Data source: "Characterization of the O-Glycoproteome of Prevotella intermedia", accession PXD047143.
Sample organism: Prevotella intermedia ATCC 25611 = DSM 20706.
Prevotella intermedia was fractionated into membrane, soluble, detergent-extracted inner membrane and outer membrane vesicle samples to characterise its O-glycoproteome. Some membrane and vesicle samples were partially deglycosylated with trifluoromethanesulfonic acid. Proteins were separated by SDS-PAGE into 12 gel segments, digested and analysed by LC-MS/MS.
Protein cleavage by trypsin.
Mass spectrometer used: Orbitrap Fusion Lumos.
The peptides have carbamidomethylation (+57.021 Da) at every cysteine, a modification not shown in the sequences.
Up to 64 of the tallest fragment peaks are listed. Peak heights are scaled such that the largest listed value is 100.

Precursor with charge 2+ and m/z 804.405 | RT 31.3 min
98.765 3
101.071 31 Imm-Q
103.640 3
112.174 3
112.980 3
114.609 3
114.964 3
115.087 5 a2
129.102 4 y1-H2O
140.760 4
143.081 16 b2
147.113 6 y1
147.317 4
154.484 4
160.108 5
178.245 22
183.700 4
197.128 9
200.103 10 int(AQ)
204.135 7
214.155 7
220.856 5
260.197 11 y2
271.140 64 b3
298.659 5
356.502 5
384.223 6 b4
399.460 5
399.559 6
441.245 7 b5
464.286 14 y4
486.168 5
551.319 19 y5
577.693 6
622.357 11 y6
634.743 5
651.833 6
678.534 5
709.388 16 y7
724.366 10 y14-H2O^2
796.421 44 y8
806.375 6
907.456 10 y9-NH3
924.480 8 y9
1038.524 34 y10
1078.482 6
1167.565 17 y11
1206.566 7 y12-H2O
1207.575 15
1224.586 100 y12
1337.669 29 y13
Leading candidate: AAQLGENQSSASGFLK (0.99)
PTMs: none
Chemical formula: C68H110N20O25
Measured neutral mass: 1606.795 Da